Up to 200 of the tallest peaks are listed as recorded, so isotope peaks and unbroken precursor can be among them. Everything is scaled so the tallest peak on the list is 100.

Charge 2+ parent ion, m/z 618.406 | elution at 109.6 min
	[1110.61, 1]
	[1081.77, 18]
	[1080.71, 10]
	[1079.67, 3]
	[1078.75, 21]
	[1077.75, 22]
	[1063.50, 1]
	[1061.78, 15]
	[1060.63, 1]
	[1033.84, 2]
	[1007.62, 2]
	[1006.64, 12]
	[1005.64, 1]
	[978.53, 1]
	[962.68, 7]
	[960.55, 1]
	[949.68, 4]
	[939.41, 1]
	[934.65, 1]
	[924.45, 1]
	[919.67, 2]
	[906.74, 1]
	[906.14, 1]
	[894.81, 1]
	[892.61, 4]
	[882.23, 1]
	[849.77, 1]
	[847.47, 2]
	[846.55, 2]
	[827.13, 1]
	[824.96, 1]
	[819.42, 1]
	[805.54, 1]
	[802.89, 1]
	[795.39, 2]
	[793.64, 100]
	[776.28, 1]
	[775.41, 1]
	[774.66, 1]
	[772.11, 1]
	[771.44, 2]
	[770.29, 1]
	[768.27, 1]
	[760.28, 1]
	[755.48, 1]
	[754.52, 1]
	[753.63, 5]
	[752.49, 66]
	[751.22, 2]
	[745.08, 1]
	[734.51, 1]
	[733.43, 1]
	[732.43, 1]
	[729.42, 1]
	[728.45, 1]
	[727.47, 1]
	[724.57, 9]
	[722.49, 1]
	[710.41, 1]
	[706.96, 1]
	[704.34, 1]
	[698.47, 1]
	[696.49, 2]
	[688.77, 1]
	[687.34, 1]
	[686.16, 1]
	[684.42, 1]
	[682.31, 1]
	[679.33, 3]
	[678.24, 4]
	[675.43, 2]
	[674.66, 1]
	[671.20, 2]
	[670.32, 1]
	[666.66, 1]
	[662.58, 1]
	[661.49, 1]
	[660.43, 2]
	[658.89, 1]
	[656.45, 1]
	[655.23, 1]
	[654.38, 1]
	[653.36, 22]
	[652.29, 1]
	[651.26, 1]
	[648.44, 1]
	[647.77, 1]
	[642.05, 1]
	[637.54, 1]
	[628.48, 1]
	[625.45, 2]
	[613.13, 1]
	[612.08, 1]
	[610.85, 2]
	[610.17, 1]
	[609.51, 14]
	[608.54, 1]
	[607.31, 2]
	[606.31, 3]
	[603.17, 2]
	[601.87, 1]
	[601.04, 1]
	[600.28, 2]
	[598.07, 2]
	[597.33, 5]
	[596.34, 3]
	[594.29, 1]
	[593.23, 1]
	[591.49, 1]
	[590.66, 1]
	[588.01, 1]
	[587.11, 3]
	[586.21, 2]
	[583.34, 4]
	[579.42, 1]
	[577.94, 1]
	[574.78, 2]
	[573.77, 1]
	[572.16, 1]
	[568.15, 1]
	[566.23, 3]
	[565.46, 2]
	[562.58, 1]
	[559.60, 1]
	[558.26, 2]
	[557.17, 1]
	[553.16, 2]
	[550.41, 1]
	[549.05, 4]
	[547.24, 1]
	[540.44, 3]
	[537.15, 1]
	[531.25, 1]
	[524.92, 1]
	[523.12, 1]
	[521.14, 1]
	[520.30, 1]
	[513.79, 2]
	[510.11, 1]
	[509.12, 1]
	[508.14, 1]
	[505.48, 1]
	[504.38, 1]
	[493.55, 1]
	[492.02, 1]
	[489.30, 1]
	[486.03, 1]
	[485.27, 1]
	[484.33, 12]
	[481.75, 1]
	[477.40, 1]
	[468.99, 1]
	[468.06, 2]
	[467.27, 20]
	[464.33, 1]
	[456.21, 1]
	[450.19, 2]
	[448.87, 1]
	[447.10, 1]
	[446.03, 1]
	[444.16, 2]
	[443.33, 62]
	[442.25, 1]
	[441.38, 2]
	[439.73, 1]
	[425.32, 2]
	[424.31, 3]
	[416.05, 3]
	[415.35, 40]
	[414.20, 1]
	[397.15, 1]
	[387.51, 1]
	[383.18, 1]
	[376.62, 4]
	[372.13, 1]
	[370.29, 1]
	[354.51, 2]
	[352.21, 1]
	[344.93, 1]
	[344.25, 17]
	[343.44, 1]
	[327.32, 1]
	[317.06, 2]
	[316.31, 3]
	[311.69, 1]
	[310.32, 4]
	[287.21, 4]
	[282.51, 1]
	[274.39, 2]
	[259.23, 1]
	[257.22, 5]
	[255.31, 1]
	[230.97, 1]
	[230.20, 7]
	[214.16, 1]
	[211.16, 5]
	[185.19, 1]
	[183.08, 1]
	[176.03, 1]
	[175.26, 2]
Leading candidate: [+229.1629]-GGVPLVPLVR (0.99)
Formula: C55[13C]4H103N14[15N]O13 | Calculated mass: 1234.7964 Da | Cleavages seen: 8 of 9 | Source protein: NADH:flavin oxidoreductase (PAPYR_4020, A0ABQ8UNS5) | Residues: 360-369 | Taxon: Paratrimastix pyriformis
Marked peaks: y2-NH3 (257.22); b1 (287.21); a2 (316.31); b2 (344.25); a3 (415.35); b3 (443.33); b3 M+1 (444.16); y4-NH3 (467.27); y4 (484.33); y4 M+1 (485.27); b4 (540.44); y5 (583.34); prec-H2O++ (609.51); b5 (653.36); b5 M+1 (654.38); y6 (696.49); a6 (724.57); b6 (752.49); b6 M+1 (753.63); y7 (793.64); y8 (892.61); y9 (949.68); b8 (962.68); b9 (1061.78)

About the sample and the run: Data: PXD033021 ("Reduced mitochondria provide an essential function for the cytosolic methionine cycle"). Species sampled: Paratrimastix pyriformis. Sample details: material: cells; tmt channels: differential centrifugation subcellular fractions (LOPIT). The peptides come from proteins digested with trypsin. MS2 spectra: CID, acquired on Orbitrap Fusion. Fragment masses are of low resolution, good to about 0.5 m/z.